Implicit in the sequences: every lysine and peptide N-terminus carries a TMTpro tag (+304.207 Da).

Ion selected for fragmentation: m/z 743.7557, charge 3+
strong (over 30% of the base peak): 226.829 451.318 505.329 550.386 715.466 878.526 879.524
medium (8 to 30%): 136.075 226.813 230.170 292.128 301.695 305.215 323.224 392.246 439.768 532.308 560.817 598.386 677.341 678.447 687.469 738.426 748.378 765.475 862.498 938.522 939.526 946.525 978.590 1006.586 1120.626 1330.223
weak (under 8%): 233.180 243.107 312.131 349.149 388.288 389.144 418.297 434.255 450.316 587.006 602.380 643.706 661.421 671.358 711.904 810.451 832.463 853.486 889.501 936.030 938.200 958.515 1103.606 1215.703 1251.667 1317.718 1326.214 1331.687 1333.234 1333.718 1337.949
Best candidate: SLPIYQGGMVNSQVK - 0.50; or SLPLYQGGMVNSQVK - 0.50
I/L variants: identical fragment masses.
Neutral mass: 2228.245 Da
Labelled peaks (top candidate):
imm(Y) 136.075
int QGG 243.107
int YQ 292.128
tag ion 305.215
int YQG 349.149
b1 392.246
y1 451.318
b2 505.329
y2 550.386
b3 602.380
y3-NH3 661.421
y3 678.447
a4 687.469
b4 715.466
y4 765.475
y5-NH3 862.498
b5 878.526
y5 879.524
y6 978.590
b6 1006.586
b8-NH3 1103.606
b8 1120.626
b9 1251.667
b10-NH3 1333.718

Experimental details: The digest was prepared with trypsin. These spectra were measured on Orbitrap Fusion Lumos.